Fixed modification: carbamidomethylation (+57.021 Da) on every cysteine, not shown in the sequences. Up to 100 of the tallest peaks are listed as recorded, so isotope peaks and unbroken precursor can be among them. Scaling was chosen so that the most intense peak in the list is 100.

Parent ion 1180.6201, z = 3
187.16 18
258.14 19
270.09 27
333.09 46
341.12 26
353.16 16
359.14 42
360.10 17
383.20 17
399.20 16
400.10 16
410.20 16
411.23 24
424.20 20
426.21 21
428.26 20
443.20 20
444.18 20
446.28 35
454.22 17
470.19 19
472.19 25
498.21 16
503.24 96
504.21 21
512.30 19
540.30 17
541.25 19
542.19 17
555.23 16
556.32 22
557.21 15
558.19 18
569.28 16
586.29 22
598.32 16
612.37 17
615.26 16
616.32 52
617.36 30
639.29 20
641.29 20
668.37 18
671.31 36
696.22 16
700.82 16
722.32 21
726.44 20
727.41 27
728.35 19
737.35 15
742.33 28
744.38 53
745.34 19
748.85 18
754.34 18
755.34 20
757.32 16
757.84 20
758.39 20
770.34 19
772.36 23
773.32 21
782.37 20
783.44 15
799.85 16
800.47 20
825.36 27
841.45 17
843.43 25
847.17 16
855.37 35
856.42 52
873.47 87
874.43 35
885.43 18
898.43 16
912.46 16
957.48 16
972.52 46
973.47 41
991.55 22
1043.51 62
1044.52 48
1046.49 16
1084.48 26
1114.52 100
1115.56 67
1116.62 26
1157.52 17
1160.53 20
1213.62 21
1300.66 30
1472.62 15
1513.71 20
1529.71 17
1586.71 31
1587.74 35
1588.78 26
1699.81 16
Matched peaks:
333.09,y(3)
446.28,y(4)
503.24,y(5)
616.32,y(6)
744.38,y(7)
873.47,y(8)
972.52,y(9)
1043.51,y(10)
1114.52,y(11)
1213.62,y(12)
1300.66,y(13)
1472.62,y(15)
1529.71,y(16)
1586.71,y(17)
1699.81,y(18)
359.14,b(4)
472.19,b(5)
671.31,b(7)
772.36,b(8)
885.43,b(9)
1513.71,b(15)
757.32,b(15)++
258.14,y(2)-H2O
598.32,y(6)-H2O
270.09,b(3)-H2O
341.12,b(4)-H2O
454.22,b(5)-H2O
754.34,b(8)-H2O
755.34,b(8)-NH3
855.37,y(8)-H2O or b(17)-H2O++
856.42,y(8)-NH3 or y(26)-H2O+++
957.48,y(20)++ or y(29)+++
504.21,y(5) 13C
745.34,y(7) 13C
874.43,y(8) 13C
1044.52,y(10) 13C
1115.56,y(11) 13C
1587.74,y(17) 13C
Shortlist: {"GTEAIAQTLADKQDAITIIGGGDSVAAVEQLGLGEK": "99%"}
Bonds covered: 21 of 35
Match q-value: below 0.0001
Protein match: Phosphoglycerate kinase (pgk, Q10Z46)
Location: 334-369
Order not fixed by the main ion series: G1-A4, A6-Q7, A10-A15, I16-I18, G22-D23, G34-K36

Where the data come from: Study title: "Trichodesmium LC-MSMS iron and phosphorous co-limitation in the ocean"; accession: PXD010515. In terms of species, the sample is from Trichodesmium erythraeum IMS101. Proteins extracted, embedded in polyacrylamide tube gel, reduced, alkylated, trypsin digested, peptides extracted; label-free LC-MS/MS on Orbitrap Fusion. Sample conditions: strain: IMS101. Digestion enzyme: trypsin. Instrument for these spectra: Orbitrap Fusion. The fragment scans are low resolution (about ±0.5 m/z).